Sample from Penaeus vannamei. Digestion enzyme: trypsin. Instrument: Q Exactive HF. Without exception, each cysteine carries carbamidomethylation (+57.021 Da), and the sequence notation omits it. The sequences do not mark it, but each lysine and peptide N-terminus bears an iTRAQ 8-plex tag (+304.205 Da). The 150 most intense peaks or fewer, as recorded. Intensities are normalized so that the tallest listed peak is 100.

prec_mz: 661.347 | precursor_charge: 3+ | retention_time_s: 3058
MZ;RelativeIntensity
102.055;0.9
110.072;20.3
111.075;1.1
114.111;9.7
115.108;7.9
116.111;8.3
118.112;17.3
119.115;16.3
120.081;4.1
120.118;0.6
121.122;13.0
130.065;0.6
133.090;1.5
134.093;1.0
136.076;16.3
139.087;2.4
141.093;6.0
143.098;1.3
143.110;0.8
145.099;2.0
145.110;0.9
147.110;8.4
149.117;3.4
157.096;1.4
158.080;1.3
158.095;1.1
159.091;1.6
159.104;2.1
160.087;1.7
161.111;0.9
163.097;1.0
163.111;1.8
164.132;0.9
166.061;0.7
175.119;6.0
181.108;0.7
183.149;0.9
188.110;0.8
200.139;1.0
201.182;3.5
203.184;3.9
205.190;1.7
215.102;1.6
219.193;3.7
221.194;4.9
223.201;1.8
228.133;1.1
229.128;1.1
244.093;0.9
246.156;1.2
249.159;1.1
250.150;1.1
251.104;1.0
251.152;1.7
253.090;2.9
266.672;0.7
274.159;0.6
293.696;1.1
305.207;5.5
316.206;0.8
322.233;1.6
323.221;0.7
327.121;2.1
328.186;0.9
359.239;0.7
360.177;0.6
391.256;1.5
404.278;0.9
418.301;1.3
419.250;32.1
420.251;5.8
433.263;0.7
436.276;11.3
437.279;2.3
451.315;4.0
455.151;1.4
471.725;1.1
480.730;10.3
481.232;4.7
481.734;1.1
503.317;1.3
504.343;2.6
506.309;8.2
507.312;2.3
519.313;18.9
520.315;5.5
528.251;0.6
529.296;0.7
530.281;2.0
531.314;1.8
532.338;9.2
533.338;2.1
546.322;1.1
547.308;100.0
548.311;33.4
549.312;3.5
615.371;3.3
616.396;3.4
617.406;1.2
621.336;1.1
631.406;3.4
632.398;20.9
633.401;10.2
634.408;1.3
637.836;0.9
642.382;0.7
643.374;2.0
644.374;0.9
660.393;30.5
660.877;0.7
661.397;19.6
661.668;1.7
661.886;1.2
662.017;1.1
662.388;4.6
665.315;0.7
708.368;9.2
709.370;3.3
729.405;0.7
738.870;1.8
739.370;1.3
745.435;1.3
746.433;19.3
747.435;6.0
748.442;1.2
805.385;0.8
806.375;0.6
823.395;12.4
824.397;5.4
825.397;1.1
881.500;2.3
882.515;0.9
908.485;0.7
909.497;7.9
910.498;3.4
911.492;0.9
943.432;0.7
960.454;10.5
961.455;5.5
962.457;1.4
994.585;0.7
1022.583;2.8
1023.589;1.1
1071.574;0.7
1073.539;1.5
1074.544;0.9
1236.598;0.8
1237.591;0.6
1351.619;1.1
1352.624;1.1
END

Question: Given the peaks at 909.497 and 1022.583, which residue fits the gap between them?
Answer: Gap 113.086: leucine or isoleucine (L/I), residue mass 113.084.

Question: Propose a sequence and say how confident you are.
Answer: NLVDYIHDSDFLAR (0.99)

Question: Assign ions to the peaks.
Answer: 175.119 y1, 246.156 y2, 359.239 y3, 506.309 y4, 621.336 y5, 708.368 y6, 823.395 y7, 960.454 y8, 480.730 y8²⁺, 1073.539 y9, 1236.598 y10, 1351.619 y11, 532.338 b2, 631.406 b3, 746.433 b4, 909.497 b5, 1022.583 b6, 637.836 b8²⁺, 738.870 b10²⁺, 158.095 y1-NH3, 229.128 y2-NH3, 805.385 y7-H2O, 806.375 y7-NH3, 943.432 y8-NH3, 471.725 y8-H2O²⁺, 729.405 b4-NH3, 504.343 a2, 881.500 a5, 994.585 a6, 215.102 internal VD, 251.152 internal IH, 328.186 internal LVD, 455.151 internal HDSD, 110.072 Imm-H, 136.076 Imm-Y, 114.111 reporter ion, 115.108 reporter ion, 116.111 reporter ion, 118.112 reporter ion, 119.115 reporter ion, 120.118 reporter ion, 121.122 reporter ion, 111.075 Imm-H iso1, 481.232 y8²⁺ iso1, 481.734 y8²⁺ iso2, 507.312 y4 iso1, 533.338 b2 iso1, 709.370 y6 iso1, 739.370 b10²⁺ iso1, 747.435 b4 iso1, 748.442 b4 iso2, 824.397 y7 iso1, 825.397 y7 iso2, 910.498 b5 iso1, 961.455 y8 iso1, 962.457 y8 iso2, 1023.589 b6 iso1, 1074.544 y9 iso1, 1237.591 y10 iso1, 1352.624 y11 iso1

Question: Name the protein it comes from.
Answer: Mutant C-type lectin (C7M84_015419, A0A423U9P3), residues 99 to 112.

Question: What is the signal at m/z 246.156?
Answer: The peak at m/z 246.156 is y2: the last 2 residues (AR), charge 1+.